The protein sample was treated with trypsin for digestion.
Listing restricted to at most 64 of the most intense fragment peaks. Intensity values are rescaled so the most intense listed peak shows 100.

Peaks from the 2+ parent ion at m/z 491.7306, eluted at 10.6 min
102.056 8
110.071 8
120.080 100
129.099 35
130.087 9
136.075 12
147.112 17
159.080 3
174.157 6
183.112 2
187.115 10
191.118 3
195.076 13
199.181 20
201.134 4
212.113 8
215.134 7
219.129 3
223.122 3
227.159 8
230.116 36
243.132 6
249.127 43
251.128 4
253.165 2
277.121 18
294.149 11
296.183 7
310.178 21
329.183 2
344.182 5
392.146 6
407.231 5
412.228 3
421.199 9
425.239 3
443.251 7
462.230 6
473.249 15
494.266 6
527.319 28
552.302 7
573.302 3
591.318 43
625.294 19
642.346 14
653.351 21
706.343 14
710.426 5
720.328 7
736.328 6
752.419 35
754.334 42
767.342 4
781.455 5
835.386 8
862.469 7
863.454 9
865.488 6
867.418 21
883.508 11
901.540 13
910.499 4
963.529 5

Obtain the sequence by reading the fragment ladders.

Charge 2+ and m/z 491.7306 put the neutral mass of the precursor at 981.447 Da.

y series, read from the C-terminus, starting from water plus a proton (19.018):
y1 147.112: +128.094 = K
y2 294.149: +147.037 = M(+15.99)
y3 407.231: +113.082 = L/I
y4 494.266: +87.035 = S
y5 591.318: +97.052 = P
y6 706.343: +115.025 = D
y7 835.386: +129.043 = E
Between the last y ion and the whole peptide (MH+): 147.07 = F

For the b series, read from the N-terminus and start from a proton (1.007):
b2 277.121: +276.114 = a gap, perhaps E + F
b3 392.146: +115.025 = D

For the matched peptide, FEDPSLM[Oxidation]K, the calculated mass is 981.448 Da. These steps cannot tell L from I.

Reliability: confident
Peak identities: 147.112 y1; 294.149 y2; 407.231 y3; 494.266 y4; 591.318 y5; 706.343 y6; 835.386 y7; 277.121 b2; 392.146 b3; 130.087 y1-NH3; 527.319 y5-CH4SO; 573.302 y5-H2O; 642.346 y6-CH4SO; 249.127 a2; 102.056 Imm-E; 120.080 Imm-F
Looks chimeric with: TQVTIEYK (2+, m/z 491.27): 230.116 b2; 310.178 y2; 329.183 b3; 552.302 y4; 653.351 y5; 752.419 y6